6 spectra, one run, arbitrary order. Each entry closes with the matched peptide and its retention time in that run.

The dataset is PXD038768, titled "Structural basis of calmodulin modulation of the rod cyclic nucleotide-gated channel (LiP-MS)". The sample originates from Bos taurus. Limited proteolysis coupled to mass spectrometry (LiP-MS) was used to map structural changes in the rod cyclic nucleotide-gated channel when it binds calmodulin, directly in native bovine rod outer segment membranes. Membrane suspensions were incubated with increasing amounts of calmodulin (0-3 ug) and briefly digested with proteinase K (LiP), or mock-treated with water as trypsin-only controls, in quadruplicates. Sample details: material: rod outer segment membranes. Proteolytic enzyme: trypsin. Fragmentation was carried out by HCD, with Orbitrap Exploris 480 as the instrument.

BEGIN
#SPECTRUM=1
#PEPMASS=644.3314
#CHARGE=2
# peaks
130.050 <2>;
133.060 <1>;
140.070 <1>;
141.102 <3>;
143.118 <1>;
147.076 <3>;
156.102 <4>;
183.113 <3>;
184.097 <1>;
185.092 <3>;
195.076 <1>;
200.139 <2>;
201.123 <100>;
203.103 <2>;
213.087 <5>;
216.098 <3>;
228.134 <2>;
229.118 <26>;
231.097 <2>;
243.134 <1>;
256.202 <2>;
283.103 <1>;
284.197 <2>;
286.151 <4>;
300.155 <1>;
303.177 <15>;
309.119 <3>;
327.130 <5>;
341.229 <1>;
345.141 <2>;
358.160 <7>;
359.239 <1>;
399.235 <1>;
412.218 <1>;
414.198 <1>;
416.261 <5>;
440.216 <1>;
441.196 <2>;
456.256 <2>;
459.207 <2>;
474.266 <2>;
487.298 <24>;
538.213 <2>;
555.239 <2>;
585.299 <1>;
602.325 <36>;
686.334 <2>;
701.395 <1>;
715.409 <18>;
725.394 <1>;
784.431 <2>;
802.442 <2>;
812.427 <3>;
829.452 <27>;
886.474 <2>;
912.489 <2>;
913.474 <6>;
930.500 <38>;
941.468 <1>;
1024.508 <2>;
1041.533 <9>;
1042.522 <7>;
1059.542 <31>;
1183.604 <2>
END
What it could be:
#1 DIETNLDAIRQ	99%
Peak assignments: y1-NH3 at 130.050, y1 at 147.076, internal NL-CO at 200.139, a2 at 201.123, internal ET-CO at 203.103, internal ET-H2O at 213.087, internal TN at 216.098, internal NL at 228.134, b2 at 229.118, internal ET at 231.097, internal IE at 243.134, y2-NH3 at 286.151, internal LDA at 300.155, y2 at 303.177, internal ETN-H2O at 327.130, internal AIR at 341.229, internal ETN at 345.141, b3 at 358.160, y3-NH3 at 399.235, internal NLDA at 414.198, y3 at 416.261, b4-H2O at 441.196, internal DAIR at 456.256, b4 at 459.207, y4 at 487.298, b5-H2O at 555.239, y5-NH3 at 585.299, y5 at 602.325, b6 at 686.334, y6 at 715.409, y7-NH3 at 812.427, y7 at 829.452, y8-H2O at 912.489, y8-NH3 at 913.474, y8 at 930.500, y9-H2O at 1041.533, y9-NH3 at 1042.522, y9 at 1059.542
Recorded at 72.4 min

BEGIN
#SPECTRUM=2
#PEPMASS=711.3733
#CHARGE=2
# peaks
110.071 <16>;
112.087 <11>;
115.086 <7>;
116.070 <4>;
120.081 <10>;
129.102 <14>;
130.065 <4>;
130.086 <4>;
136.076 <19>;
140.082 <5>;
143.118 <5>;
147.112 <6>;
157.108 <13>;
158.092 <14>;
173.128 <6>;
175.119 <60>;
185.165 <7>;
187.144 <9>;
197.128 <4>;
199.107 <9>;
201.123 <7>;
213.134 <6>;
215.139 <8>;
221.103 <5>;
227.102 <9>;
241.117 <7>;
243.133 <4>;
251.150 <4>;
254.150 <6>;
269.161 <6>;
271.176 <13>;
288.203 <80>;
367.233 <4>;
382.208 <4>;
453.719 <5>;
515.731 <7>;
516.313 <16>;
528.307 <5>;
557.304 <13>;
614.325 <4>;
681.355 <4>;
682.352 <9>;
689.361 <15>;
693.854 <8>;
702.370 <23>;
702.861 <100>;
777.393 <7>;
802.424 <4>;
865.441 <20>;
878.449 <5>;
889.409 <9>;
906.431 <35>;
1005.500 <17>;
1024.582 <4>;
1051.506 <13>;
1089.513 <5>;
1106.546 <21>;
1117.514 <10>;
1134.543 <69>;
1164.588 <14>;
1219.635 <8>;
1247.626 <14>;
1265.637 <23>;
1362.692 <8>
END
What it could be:
#1 RTLGEGYEVELR	99%
Peak assignments: imm. R-NH3 at 112.087, imm. Y at 136.076, y1-H2O at 157.108, y1-NH3 at 158.092, y1 at 175.119, internal TL-CO at 187.144, internal TL-H2O at 197.128, internal TL at 215.139, internal EL at 243.133, y2-NH3 at 271.176, y2 at 288.203, b8^2 at 453.719, y4 at 516.313, b5 at 557.304, b6 at 614.325, precursor-H2O^2 at 702.370, precursor-NH3^2 at 702.861, b7 at 777.393, y7 at 865.441, b8-NH3 at 889.409, b8 at 906.431, b9 at 1005.500, y9 at 1051.506, a10 at 1106.546, b10-NH3 at 1117.514, b10 at 1134.543, y10 at 1164.588, a11 at 1219.635, b11 at 1247.626, y11 at 1265.637
Recorded at 61.6 min

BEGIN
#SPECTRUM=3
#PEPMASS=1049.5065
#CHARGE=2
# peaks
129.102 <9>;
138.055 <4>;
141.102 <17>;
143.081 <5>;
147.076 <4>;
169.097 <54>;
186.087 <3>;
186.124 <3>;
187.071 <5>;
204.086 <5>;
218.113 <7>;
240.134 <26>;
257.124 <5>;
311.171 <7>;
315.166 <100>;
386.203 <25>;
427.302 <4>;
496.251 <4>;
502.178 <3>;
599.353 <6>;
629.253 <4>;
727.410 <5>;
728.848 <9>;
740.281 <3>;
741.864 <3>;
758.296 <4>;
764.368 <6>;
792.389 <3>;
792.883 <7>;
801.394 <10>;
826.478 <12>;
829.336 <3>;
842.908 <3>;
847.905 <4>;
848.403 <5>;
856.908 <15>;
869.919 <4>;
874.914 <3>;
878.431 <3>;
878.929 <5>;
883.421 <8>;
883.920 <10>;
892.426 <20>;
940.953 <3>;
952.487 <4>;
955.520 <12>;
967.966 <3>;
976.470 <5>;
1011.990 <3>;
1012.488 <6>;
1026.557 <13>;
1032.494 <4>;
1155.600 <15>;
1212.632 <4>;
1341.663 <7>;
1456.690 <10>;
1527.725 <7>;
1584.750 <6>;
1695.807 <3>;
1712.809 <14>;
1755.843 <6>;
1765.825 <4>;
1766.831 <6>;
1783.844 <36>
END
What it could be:
#1 KLGKGN[Deamidated]QVEAEGEDAGQAPAAG	95%
Peak assignments: internal AP-CO at 141.102, internal AA at 143.081, y2 at 147.076, internal AP at 169.097, internal GQ at 186.087, internal GK at 186.124, internal EG at 187.071, y3 at 218.113, internal APA at 240.134, internal AGQ at 257.124, internal APAA at 311.171, y4 at 315.166, y5 at 386.203, b4 at 427.302, b6 at 599.353, b7 at 727.410, b14^2 at 728.848, b15^2 at 764.368, b16^2 at 792.883, b8 at 826.478, b17-H2O^2 at 847.905, b17-H2O^2 M+1 at 848.403, b17^2 at 856.908, b18-H2O^2 at 883.421, b18-NH3^2 at 883.920, b18^2 at 892.426, b19^2 at 940.953, b9 at 955.520, b20-NH3^2 at 967.966, b20^2 at 976.470, b21^2 at 1011.990, b21^2 M+1 at 1012.488, b10 at 1026.557, b11 at 1155.600, b12 at 1212.632, b13 at 1341.663, b14 at 1456.690, b15 at 1527.725, b16 at 1584.750, b17 at 1712.809, a18 at 1755.843, b18-H2O at 1765.825, b18-NH3 at 1766.831, b18 at 1783.844
Recorded at 36.3 min

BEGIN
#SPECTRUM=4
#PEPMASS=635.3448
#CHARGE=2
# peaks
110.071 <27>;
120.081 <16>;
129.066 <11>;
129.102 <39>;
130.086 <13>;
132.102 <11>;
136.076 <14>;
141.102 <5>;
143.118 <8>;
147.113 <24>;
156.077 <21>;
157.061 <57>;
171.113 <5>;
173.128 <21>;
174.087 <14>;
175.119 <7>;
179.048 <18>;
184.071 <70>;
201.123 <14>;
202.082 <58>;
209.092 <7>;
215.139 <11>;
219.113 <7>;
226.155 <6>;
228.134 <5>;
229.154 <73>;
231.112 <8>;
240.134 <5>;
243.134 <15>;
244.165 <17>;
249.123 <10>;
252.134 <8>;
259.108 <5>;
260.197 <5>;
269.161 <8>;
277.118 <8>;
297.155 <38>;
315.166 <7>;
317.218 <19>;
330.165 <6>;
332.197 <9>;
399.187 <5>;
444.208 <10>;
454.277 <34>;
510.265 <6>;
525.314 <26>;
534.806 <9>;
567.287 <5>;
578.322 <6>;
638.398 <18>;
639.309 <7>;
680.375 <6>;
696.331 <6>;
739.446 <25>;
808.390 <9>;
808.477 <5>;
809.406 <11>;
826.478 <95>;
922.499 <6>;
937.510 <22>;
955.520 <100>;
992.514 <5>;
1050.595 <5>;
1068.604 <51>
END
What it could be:
#1 [Carbamidomethyl]-GSLESTLAHGLK	85%
#2 other	15%
Peak assignments: imm. H at 110.071, y1-H2O at 129.102, y1-NH3 at 130.086, internal GL-CO at 143.118, y1 at 147.113, internal GL at 171.113, internal SL-CO at 173.128, a2 at 174.087, b2-H2O at 184.071, internal SL at 201.123, b2 at 202.082, internal TL at 215.139, internal LE at 243.134, y2 at 260.197, b3-H2O at 297.155, b3 at 315.166, y3 at 317.218, internal SLE at 330.165, b4 at 444.208, y4 at 454.277, y5 at 525.314, y10^2 at 534.806, y11^2 at 578.322, y6 at 638.398, y7 at 739.446, y8 at 826.478, y9-H2O at 937.510, y9 at 955.520, y10-H2O at 1050.595, y10 at 1068.604
Recorded at 68.4 min

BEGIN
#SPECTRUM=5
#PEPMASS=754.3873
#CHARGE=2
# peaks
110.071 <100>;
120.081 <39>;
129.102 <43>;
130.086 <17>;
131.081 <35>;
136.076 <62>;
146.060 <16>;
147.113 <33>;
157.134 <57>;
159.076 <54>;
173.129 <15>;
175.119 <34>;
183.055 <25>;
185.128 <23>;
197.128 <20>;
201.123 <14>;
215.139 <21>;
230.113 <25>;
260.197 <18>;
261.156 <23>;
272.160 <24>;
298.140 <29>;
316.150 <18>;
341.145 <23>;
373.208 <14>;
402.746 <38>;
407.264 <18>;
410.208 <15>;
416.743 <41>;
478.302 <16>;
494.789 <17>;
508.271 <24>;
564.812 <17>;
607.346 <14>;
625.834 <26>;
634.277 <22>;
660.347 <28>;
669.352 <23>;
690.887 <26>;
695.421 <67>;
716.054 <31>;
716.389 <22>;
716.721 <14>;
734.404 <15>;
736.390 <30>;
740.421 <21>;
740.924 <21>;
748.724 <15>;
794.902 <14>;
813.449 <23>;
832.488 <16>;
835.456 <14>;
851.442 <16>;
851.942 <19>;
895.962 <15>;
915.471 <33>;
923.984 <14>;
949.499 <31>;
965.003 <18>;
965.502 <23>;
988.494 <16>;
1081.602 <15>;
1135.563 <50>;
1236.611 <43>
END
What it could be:
#1 SALTGENVEEAFLK	99%
Peak assignments: imm. F at 120.081, y1-H2O at 129.102, y1-NH3 at 130.086, a2 at 131.081, y1 at 147.113, b2 at 159.076, y2 at 260.197, b3 at 272.160, b4 at 373.208, y3 at 407.264, y4 at 478.302, y5 at 607.346, y6 at 736.390, y7 at 835.456, y8 at 949.499, y10 at 1135.563, y11 at 1236.611
Recorded at 92.6 min

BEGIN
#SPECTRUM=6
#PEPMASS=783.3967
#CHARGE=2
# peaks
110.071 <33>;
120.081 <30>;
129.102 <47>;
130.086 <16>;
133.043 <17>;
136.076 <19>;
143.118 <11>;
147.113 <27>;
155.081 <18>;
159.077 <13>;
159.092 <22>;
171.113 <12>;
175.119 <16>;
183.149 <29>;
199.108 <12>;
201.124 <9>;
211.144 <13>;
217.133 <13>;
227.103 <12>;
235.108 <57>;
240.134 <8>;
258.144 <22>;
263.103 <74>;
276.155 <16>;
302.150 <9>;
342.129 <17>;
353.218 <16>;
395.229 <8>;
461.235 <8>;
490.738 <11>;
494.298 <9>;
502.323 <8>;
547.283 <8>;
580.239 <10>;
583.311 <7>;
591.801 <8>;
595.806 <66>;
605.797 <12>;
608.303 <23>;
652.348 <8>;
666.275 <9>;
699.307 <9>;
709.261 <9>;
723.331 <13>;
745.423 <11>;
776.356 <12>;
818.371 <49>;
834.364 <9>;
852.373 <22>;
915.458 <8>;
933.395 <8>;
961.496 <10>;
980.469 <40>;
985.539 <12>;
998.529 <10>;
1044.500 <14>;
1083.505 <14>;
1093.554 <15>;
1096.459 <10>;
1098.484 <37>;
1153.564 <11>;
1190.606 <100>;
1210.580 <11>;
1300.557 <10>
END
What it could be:
#1 DFIPIKEDFGQEK	99%
Peak assignments: imm. F at 120.081, y1-H2O at 129.102, y1-NH3 at 130.086, y1 at 147.113, internal IP-CO at 183.149, internal IP at 211.144, a2 at 235.108, y2-H2O at 258.144, b2 at 263.103, y2 at 276.155, y4 at 461.235, y8^2 at 490.738, y9^2 at 547.283, internal PIKED at 583.311, y10^2 at 595.806, y5 at 608.303, y11^2 at 652.348, y6 at 723.331, y7-H2O at 834.364, y7 at 852.373, y8 at 980.469, y9 at 1093.554, y10 at 1190.606
Recorded at 85.0 min